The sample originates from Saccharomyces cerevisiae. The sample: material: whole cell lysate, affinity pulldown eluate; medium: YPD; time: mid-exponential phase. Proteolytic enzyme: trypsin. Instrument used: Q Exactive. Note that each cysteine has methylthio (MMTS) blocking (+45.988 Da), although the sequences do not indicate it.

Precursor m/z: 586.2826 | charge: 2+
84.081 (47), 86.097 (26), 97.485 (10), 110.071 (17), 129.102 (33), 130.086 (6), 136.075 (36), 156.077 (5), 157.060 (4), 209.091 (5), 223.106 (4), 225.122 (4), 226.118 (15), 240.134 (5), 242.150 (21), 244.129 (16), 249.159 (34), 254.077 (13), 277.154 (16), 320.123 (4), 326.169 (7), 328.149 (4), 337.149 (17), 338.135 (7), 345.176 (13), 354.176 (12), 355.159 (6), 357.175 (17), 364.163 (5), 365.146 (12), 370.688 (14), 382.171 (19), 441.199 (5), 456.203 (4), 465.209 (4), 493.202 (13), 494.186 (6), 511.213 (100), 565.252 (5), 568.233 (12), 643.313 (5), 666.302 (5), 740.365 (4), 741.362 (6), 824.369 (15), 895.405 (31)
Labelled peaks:
565.252,y5
666.302,y6 +T
824.369,y8 +SA
895.405,y9 +A
277.154,b2 +YL
249.159,a2
86.097,immonium L/I
136.075,immonium Y
Ranked matches:
1. YLASATSESSR [0.90]
Modifications: none
Chemical formula: C48H78N14O20
Calculated mass: 1170.5517 Da
Error: -0.9 ppm
Matched intensity: 25%
Cleavages seen: 4 of 10
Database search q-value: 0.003
Protein match: GID complex subunit 7 (GID7, P25569)
Protein positions: 338-348
Taxon: Saccharomyces cerevisiae
Neutral mass: 1170.551 Da